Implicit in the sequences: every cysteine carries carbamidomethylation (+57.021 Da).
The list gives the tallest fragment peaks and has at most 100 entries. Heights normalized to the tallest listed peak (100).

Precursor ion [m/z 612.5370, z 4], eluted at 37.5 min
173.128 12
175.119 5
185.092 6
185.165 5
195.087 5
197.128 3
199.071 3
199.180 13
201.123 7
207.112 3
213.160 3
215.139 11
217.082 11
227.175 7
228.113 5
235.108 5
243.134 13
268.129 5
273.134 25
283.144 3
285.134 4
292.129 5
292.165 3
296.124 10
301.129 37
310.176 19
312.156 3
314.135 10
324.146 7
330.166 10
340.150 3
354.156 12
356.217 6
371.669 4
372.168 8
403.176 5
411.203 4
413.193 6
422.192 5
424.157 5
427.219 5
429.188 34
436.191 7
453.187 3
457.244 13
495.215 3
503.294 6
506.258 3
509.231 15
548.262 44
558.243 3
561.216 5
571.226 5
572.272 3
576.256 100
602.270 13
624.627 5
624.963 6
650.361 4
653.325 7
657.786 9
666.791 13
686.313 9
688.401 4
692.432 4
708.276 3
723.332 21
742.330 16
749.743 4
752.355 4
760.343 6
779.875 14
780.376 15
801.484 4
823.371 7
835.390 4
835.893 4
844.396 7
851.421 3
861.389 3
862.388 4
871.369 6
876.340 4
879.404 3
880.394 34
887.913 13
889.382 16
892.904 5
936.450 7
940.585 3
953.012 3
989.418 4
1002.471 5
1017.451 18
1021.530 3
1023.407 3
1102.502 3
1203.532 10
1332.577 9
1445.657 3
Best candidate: HYAGFPSELIEWHGHNDFYK, probability 99%
Mods: none; Elemental formula: C116H151N29O31; Calculated monoisotopic mass: 2446.1131 Da; Error: +2.4 ppm; Explained intensity: 82%; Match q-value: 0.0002; From protein: Pyruvate carboxyltransferase (Cthe_3157, A3DK73); Protein's organism: Acetivibrio thermocellus; Measured neutral mass: 2446.119 Da; Stretches of unproven order: H1-Y2, Y19-K20
Marked peaks: 576.26 is b5, 548.26 is a5, 301.13 is b2, 429.19 is b4, 880.39 is y7, 273.13 is a2, 723.33 is y11^2, 310.18 is y2, 1017.45 is y8, 889.38 is b8, 742.33 is b7-18, 780.38 is y12^2 M+1, 509.23 is y8^2, 779.88 is y12^2, 457.24 is y3, 602.27 is y9^2, 887.91 is y14^2, 666.79 is y10^2, 199.18 is int(LI-28), 243.13 is int(EL), 354.16 is b3-18, 217.08 is int(SE), 215.14 is int(EL-28), 1203.53 is y9, 296.12 is int(PSE-18), 330.17 is int(SEL), 314.14 is int(PSE), 1332.58 is y10, 657.79 is y10-18^2, 686.31 is y5, 372.17 is b3, 823.37 is y6, 324.15 is int(WH), 844.40 is y13^2, 436.19 is b8-18^2, 227.18 is int(LI), 185.09 is int(PS), 871.37 is b8-18, 624.96 is y15^3 M+1, 760.34 is b7, 356.22 is int(ELI), 292.13 is int(YAG), 424.16 is int(GHND), 235.11 is int(YA), 427.22 is int(PSEL), 195.09 is int(HG), 1002.47 is b9, 624.63 is y15^3, 835.89 is y13-18^2 M+1, 862.39 is y7-18, 835.39 is y13-18^2, 371.67 is b7-18^2, 292.17 is y2-18, 558.24 is b5-18, 572.27 is y4, 207.11 is int(YA-28), 312.16 is int(SEL-18), 199.07 is int(SE-18), 861.39 is a8, 1445.66 is y11, 453.19 is int(EWH), 879.40 is y14-17^2

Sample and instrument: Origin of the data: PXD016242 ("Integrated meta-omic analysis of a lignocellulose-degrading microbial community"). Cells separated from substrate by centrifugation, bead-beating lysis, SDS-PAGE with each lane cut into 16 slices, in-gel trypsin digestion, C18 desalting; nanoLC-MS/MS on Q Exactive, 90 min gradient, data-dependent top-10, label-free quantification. Sample conditions: organism: SEM1b microbial consortium (Ruminiclostridium thermocellum, Coprothermobacter proteolyticus, Methanothermobacter thermautotrophicus and others); material: cells from culture; medium: spruce cellulose medium; time: 23 h. The digest was prepared with trypsin. Which instrument and fragmentation? Q Exactive and HCD.